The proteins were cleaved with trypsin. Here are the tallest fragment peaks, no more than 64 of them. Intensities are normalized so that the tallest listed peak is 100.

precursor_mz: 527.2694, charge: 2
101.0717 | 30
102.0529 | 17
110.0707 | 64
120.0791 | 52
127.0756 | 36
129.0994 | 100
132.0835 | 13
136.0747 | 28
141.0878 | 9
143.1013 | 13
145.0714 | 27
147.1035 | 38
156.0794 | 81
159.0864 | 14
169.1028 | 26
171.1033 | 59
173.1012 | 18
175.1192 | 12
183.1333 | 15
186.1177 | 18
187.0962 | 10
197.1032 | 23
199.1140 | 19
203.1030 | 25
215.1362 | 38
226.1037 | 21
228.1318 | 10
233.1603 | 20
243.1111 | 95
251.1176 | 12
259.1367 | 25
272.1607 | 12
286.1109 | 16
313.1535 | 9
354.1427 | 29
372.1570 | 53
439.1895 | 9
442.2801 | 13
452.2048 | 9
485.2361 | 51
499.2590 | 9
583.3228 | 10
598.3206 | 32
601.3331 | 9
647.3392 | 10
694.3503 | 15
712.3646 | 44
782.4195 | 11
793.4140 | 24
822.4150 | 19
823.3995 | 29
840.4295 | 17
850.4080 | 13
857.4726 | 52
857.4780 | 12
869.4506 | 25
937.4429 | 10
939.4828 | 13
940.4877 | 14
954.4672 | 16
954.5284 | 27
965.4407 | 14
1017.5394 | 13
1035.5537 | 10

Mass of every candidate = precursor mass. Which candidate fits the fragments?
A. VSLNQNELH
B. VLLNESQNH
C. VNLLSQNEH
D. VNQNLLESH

D, VNQNLLESH.

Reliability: 0.99
Ion assignments: 243.11 = y(2), 156.08 = y(1), 110.07 = imm. H, 372.16 = y(3), 485.24 = y(4), 712.36 = y(6), 598.32 = y(5), 101.07 = imm. Q, 823.40 = y(7)-NH3, 354.14 = y(3)-H2O, 793.41 = b(7)-H2O, 822.42 = y(7)-H2O, 840.43 = y(7), 954.47 = y(8), 694.35 = y(6)-H2O, 937.44 = y(8)-NH3, 439.19 = b(4)-NH3